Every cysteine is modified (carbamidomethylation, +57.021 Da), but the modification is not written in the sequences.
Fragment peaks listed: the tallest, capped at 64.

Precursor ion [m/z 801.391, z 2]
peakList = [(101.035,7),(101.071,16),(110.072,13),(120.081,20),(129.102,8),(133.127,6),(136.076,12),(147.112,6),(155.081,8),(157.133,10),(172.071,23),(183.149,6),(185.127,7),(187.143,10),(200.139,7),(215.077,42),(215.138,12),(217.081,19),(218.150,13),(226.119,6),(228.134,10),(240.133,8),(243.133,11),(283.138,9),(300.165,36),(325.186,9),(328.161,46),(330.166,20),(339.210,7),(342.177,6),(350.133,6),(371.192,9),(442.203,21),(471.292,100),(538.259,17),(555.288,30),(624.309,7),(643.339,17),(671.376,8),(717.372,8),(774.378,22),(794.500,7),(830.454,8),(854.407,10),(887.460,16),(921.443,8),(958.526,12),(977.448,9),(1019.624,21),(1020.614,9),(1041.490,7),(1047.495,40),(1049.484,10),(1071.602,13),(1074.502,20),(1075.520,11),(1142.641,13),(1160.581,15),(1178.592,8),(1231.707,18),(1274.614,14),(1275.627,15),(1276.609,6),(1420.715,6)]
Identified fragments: 471.292 [y5] | 328.161 [b3] | 215.077 [b2] | 1047.495 [y10] | 300.165 [a3] | 555.288 [b5] | 774.378 [y8] | 442.203 [b4] | 643.339 [y7] | 538.259 [b5-NH3] | 887.460 [y9] | 1160.581 [y11] | 1275.627 [y12 isotope] | 1274.614 [y12] | 218.150 [y2] | 228.134 [internal NI] | 325.186 [internal PGVA] | 129.102 [y1-H2O] | 155.081 [internal PG] | 101.035 [b1] | 200.139 [y2-H2O] | 342.177 [internal NIN] | 147.112 [y1]
Call: [Carbamyl]-GNINICLMGDPGVAK, probability 99%
Mods: carbamylation on the N-terminus; Formula: C66H112N20O22S2; Monoisotopic mass: 1600.7701 Da; Bonds covered: 11 of 14; Source protein: DNA replication licensing factor MCM7 (MCM7, P33993); Protein's organism: Homo sapiens

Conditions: The sample is from Homo sapiens. Sample details: extract: whole proteome; method: triplex SILAC (light/medium/heavy), basic reversed-phase fractionation, Q Exactive; silac mix: light lenalidomide 1 uM, medium lenalidomide 10 uM, heavy DMSO; fraction: 08. The digest was prepared with trypsin. Fragmentation type: HCD.